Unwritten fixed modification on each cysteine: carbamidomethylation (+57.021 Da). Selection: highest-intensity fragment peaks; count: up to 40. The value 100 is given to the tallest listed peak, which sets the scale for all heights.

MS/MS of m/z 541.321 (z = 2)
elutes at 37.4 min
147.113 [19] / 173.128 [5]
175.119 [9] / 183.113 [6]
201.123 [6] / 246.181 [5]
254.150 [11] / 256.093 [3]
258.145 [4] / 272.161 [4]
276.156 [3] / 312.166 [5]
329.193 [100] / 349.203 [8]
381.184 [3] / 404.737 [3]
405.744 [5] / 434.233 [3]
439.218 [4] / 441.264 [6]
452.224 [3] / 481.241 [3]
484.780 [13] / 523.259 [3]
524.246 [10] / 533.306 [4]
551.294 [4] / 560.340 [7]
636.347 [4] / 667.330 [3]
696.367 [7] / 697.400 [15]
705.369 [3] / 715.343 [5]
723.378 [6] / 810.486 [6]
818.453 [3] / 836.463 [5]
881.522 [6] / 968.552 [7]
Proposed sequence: LSALHNSLVK, probability 0.99
Modifications: none
Molecular formula: C48H84N14O14
Matched intensity: 47%
Bonds covered: 9 of 9
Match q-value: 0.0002
From protein: von Willebrand factor (Vwf, Q8CIZ8)
Protein's organism: Mus musculus
Precursor neutral mass: 1080.627 Da
Order taken from the database: none
Ions assigned:
- y1+, 147.113
- a2+, 173.128
- b2-H2O+, 183.113
- b2+, 201.123
- y2+, 246.181
- b3-H2O+, 254.150
- b3+, 272.161
- y6++, 349.203
- y7++, 405.744
- y8++, 441.264
- internal LHNS, 452.224
- y9++, 484.780
- y5+, 560.340
- b6+, 636.347
- y6+, 697.400
- b7-H2O+, 705.369
- b7+, 723.378
- y7+, 810.486
- b8-H2O+, 818.453
- b8+, 836.463
- y8+, 881.522
- y9+, 968.552

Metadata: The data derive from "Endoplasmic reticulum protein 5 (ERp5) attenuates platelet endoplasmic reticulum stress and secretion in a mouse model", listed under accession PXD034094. Sample: Mus musculus. Conditions of this sample: genotype: wild type; material: platelet releasate; treatment: thrombin 0.5 U/ml; time: 5 min; sex: male. Digestion of the proteins employed trypsin. These are HCD spectra acquired on Q Exactive HF.